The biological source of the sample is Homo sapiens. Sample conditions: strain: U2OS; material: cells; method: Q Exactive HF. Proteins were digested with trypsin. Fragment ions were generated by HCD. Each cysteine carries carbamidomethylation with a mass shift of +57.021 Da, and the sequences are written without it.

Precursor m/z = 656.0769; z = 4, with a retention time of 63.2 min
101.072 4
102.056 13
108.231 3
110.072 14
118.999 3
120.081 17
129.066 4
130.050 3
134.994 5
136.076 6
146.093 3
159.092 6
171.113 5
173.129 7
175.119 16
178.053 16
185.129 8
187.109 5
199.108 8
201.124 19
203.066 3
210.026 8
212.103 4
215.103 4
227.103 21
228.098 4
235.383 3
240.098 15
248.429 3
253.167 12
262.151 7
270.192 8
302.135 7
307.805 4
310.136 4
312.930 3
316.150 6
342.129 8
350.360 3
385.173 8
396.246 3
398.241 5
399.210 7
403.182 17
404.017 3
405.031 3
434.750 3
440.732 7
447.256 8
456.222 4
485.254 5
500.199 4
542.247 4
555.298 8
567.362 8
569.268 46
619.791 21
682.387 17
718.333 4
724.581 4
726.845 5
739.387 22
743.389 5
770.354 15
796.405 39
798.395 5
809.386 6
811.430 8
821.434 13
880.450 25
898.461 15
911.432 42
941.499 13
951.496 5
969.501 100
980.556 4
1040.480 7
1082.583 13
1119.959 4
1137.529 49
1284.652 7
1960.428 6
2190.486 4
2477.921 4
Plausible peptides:
- LRPSIDESAISDVTPEN[+0.9840]GPSGVHSR, firm, 99%
Modifications: deamidation on N17
Monoisotopic mass: 2620.2729 Da
Precursor mass error: +2.1 ppm
Matched intensity: 76%
Backbone bonds with an ion: 19 of 24
Protein's organism: Homo sapiens
Neutral mass: 2620.278 Da
Order not shown by the fragments: L1-R2, P3-I5, P19-S20, G21-V22
Labelled peaks: immonium E (102.056), immonium H (110.072), internal TP-CO (171.113), internal SI-CO (173.129), y1 (175.119), internal AI (185.129), internal DV-CO (187.109), internal TP (199.108), internal SI (201.124), internal SD (203.066), internal DV (215.103), internal PE (227.103), b2-NH3 (253.167), y2 (262.151), b2 (270.192), internal SDV (302.135), internal SID (316.150), internal PEN[+0.9840] (342.129), y3 (399.210), internal SDVT (403.182), b8-H2O^2 (440.732), y9^2 (456.222), b9^2 (485.254), internal PSIDE (542.247), y5 (555.298), b5 (567.362), y11^2 (569.268), y12^2 (619.791), b6 (682.387), y14-NH3^2 (718.333), y14^2 (726.845), y7 (739.387), y15^2 (770.354), y8 (796.405), b7 (811.430), b8-H2O (880.450), b8 (898.461), y9 (911.432), a9 (941.499), b9-H2O (951.496), b9 (969.501), y10 (1040.480), b10 (1082.583), y11 (1137.529), b12 (1284.652)